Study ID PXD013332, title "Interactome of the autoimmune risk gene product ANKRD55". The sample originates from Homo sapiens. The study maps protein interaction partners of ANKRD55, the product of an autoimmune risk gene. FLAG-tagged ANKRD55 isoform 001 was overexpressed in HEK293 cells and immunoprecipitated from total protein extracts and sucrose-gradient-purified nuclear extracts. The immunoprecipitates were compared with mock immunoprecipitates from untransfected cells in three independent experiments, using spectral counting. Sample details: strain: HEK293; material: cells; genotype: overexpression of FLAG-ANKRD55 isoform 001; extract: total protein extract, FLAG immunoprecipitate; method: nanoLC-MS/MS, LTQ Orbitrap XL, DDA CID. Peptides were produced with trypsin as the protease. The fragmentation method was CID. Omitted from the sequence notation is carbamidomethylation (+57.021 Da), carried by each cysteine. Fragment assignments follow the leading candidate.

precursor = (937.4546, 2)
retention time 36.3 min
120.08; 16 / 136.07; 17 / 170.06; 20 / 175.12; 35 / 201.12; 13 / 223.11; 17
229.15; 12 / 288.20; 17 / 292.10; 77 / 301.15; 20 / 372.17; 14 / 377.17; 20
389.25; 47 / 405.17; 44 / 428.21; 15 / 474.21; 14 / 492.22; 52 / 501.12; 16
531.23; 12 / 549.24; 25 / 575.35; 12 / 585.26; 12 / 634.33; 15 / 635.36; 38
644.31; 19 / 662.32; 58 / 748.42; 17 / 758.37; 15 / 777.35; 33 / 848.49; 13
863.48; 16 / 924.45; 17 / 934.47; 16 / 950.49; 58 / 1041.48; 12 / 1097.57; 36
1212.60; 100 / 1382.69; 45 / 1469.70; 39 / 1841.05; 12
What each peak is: y(1) (175.12); y(2) (288.20); y(3) (389.25); y(5) (635.36); y(7) (863.48); y(8) (950.49); y(9) (1097.57); y(10) (1212.60); y(12) (1382.69); b(3) (292.10); b(5) (492.22); b(6) (549.24); b(7) (662.32); b(8) (777.35); b(5)-CH4SO (428.21); b(5)-H2O (474.21); b(6)-H2O (531.23); b(7)-H2O (644.31); int(IS) (201.12); imm F (120.08)
Possible peptides: {"SGM(+15.99)ISGLDFSDIM(+15.99)VTIR": "99%"}
Chemical formula: C79H132N20O28S2
Monoisotopic mass: 1872.8961 Da
Precursor mass error: -0.8 ppm
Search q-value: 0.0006
Source protein: Electrogenic aspartate/glutamate antiporter SLC25A12, mitochondrial (SLC25A12, O75746)
Location: 174-190
Measured neutral mass: 1872.895 Da
Residues the ladder does not order: S1-M3, I4-S5, D11-I12, M13-V14